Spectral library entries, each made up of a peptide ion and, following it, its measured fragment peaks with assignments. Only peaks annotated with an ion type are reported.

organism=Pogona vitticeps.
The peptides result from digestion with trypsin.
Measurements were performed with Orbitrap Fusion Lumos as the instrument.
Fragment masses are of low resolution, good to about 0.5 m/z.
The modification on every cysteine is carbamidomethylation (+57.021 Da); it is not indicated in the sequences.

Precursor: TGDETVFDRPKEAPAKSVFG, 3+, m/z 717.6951
159.15 / 18% b2
223.18 / 19% y2
274.18 / 30% b3
385.21 / 9% b4-H2O
403.27 / 15% b4
486.30 / 16% b5-H2O
504.30 / 12% b5
585.38 / 13% b6-H2O
610.81 / 11% b17+++
644.14 / 38% y12++
701.66 / 22% y13++
705.43 / 26% y7
712.01 / 22% p-H2O+++
775.18 / 100% y14++
824.74 / 67% y15++
865.58 / 12% b8
872.19 / 31% b16++
875.25 / 84% y16++
905.69 / 9% y9
939.70 / 38% y17++
965.27 / 18% b18++
988.25 / 13% y18-H2O++
997.22 / 39% y18++
1025.73 / 41% y19++
1446.68 / 10% b13
Probability: 0.99

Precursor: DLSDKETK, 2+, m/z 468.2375
201.18 / 62% a2
229.13 / 13% b2
248.16 / 14% y2
354.17 / 12% y6++
359.27 / 4% y3-H2O
377.27 / 5% y3
401.77 / 3% y7-H2O++
410.96 / 18% y7++
459.48 / 17% p-H2O++
460.21 / 10% p-NH3++
505.36 / 12% y4
559.32 / 2% b5
620.39 / 11% y5
670.35 / 5% b6-H2O
688.34 / 16% b6
707.38 / 100% y6
789.34 / 5% b7
Probability: 0.99

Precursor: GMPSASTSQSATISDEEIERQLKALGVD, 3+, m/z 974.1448
602.48 / 17% y6
750.64 / 17% y13++
851.76 / 34% y15++
994.42 / 43% y18++
999.71 / 29% y9
1037.81 / 79% y19++
1078.46 / 16% a12
1101.79 / 44% y20++
1128.75 / 21% y10
1145.36 / 100% y21++
1186.83 / 18% y22-H2O++
1195.93 / 70% y22++
1250.85 / 17% b24-H2O++
1274.88 / 62% y24++
1318.42 / 67% y25++
1357.90 / 17% y26-H2O++
1366.94 / 64% y26++
1370.74 / 25% y12
1499.81 / 33% y13
1701.86 / 53% y15
1814.94 / 21% y16
1915.97 / 20% y17
Probability: 0.99

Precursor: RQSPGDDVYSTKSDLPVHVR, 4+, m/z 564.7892
304.48 / 34% y5++
372.32 / 15% b3
411.39 / 30% y3
468.20 / 22% y12+++
526.17 / 30% b5 or y9++
544.47 / 14% b10-H2O++
553.32 / 18% b10++
576.63 / 18% y10++
607.48 / 54% y5
620.14 / 56% y11++
641.36 / 24% b6
701.40 / 56% y12++
720.57 / 15% y6
756.40 / 100% b7
769.10 / 92% b14++
808.66 / 10% y14++
825.60 / 27% b15++
835.53 / 11% y7
855.46 / 55% b8
922.50 / 31% y8
1018.49 / 15% b9
1206.54 / 11% b11
Probability: 0.99

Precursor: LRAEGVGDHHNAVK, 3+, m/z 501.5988
353.40 / 32% y6++
410.92 / 16% y7++
431.36 / 12% y4
439.62 / 10% y8++
468.18 / 17% b9++
495.61 / 64% p-H2O+++
527.41 / 19% b5
568.35 / 21% y5
593.80 / 59% b11++
629.51 / 100% b12++
679.07 / 42% b13++
798.47 / 52% b8
935.51 / 21% b9
Probability: 0.99